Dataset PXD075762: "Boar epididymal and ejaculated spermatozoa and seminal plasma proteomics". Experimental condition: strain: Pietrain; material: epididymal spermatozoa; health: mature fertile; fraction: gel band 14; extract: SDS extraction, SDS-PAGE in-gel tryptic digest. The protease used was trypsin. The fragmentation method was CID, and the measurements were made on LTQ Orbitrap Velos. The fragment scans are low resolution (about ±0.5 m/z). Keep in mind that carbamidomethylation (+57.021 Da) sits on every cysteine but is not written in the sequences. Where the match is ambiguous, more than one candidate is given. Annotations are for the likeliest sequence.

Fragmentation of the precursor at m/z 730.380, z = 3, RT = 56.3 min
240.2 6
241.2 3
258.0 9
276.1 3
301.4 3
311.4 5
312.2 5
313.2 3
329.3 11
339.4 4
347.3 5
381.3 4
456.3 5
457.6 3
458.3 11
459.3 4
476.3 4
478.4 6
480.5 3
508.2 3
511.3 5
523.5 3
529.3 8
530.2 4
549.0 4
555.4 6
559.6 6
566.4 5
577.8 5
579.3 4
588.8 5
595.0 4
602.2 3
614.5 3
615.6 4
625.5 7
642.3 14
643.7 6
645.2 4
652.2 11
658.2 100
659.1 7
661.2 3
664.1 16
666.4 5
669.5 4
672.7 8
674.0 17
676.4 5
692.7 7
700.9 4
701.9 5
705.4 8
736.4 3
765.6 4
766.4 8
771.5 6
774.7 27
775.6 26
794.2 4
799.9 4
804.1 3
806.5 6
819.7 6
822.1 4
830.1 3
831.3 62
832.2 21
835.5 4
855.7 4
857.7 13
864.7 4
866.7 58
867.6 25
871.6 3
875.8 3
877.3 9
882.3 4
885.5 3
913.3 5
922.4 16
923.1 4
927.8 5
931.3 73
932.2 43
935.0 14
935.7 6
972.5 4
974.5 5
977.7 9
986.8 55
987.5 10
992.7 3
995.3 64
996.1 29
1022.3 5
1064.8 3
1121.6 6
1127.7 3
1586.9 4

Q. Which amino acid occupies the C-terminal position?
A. Lysine, i.e. K.

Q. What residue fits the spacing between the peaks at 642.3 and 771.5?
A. gap=129.2; residue=glutamate (E); residue mass=129.0

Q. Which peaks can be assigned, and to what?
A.
276.1 y2 +EK
347.3 y3 +A
705.4 y6 +TEK
806.5 y7 +T
935.7 y8 +E
588.8 y10^2+ +LK
774.7 y13^2+ +ENQ
831.3 y14^2+ +L
866.7 y15^2+ +A
931.3 y16^2+ +E
995.3 y17^2+ +Q
664.1 y17^3+
329.3 b3 +SLQ
458.3 b4 +E
529.3 b5 +A
642.3 b6 +L
771.5 b7 +E
885.5 b8 +N
1022.3 b18^2+
258.0 y2-H2O
857.7 y15-H2O^2+ or b15^2+
922.4 b16^2+ or y16-H2O^2+
459.3 b4 M+1
530.2 b5 M+1

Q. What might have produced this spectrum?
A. SLQEALENQLKETTEKAEK
Estimated probability: 0.99

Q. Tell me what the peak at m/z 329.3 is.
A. The ion b3 gives the peak at m/z 329.3; it corresponds to the first 3 residues (SLQ), charge 1+.

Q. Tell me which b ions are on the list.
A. b3, b4, b5, b6, b7, b8 and b18.